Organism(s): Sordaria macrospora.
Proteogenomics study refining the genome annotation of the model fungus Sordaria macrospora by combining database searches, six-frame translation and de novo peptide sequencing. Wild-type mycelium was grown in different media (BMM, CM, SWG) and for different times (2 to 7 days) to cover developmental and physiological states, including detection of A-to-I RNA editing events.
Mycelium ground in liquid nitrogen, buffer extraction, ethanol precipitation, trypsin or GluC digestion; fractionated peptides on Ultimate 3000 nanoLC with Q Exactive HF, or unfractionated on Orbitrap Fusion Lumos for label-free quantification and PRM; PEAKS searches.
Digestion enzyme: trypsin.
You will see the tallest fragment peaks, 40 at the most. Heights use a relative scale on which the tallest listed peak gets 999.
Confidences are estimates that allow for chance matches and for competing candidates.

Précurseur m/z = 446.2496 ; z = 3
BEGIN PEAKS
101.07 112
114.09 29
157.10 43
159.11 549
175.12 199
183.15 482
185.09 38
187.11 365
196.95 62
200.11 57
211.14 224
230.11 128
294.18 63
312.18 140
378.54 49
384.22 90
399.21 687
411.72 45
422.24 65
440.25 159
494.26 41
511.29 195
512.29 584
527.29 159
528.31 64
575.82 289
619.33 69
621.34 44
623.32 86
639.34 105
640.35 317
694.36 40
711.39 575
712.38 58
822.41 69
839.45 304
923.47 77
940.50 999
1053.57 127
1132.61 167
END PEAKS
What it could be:
#1 VSPLTQAQISHR - very high
Chemical formula: C57H97N19O18
Precursor mass error: +0.8 ppm
Share of listed intensity explained: 93%
Bonds covered: 10 of 11
Neutral mass: 1335.727 Da
Peak assignments: Imm-Q 101.07, int SP-CO 157.10, a2+ 159.11, y1+ 175.12, int PL-CO 183.15, int SP 185.09, b2+ 187.11, y3++ 200.11, int PL 211.14, int TQ 230.11, y2+ 312.18, y10+++ 384.22, y3+ 399.21, y7-NH3++ 411.72, p-H2O+++ 440.25, int PLTQA 511.29, y4+ 512.29, y9++ 527.29, y10++ 575.82, y5-NH3+ 623.32, int PLTQAQ 639.34, y5+ 640.35, y6-NH3+ 694.36, y6+ 711.39, y7-NH3+ 822.41, y7+ 839.45, y8-NH3+ 923.47, y8+ 940.50, y9+ 1053.57, y10-H2O+ 1132.61